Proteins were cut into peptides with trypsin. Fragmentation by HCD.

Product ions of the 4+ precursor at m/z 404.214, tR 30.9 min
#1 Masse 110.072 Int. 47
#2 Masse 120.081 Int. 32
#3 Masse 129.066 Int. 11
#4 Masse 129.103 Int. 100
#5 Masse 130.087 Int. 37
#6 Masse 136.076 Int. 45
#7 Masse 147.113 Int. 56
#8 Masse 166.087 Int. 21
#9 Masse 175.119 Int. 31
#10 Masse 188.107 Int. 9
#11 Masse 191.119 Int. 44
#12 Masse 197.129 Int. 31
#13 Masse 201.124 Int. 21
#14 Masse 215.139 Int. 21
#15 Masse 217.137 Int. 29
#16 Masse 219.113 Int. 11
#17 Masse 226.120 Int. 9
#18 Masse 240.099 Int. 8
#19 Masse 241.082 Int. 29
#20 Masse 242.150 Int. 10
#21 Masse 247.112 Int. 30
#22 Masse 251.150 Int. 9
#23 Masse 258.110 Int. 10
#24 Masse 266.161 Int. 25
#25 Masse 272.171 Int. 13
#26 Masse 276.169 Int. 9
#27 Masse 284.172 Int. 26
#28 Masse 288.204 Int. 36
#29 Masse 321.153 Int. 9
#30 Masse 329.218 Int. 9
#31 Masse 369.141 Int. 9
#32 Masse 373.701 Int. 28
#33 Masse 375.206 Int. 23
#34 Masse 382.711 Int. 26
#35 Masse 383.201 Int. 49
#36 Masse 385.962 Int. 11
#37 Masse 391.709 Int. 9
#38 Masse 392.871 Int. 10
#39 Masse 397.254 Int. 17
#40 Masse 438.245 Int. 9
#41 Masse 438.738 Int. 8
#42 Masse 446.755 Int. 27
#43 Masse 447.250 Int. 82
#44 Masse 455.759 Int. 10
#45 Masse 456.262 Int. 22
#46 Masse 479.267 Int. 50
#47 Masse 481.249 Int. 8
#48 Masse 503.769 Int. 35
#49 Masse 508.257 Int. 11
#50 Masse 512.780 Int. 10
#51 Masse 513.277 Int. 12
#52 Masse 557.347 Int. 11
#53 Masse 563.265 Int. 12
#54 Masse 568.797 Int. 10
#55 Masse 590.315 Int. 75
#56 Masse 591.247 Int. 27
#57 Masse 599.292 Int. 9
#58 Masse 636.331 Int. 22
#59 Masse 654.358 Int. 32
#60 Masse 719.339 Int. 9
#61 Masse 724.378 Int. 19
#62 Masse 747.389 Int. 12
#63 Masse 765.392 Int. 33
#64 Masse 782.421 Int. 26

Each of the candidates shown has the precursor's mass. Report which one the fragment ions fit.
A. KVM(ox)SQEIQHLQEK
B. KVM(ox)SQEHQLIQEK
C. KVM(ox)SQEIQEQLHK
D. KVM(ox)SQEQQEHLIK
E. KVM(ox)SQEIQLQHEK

C fits best. Count of matched b and y ions: 8 for A, 5 for B, 10 for C, 5 for D and 8 for E.

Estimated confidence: 99%
Ions assigned:
mz,ion
129.103,y1-H2O
147.113,y1
383.201,y6-NH3(2+)
110.072,imm H
130.087,y1-NH3
503.769,y8-H2O(2+)
765.392,y6-NH3
654.358,y5
284.172,y2
382.711,y6-H2O(2+)
782.421,y6
266.161,y2-H2O
375.206,b3
397.254,y3
513.277,y8(2+) 13C
512.780,y8(2+)
188.107,b3(2+)
719.339,b6
391.709,y6(2+)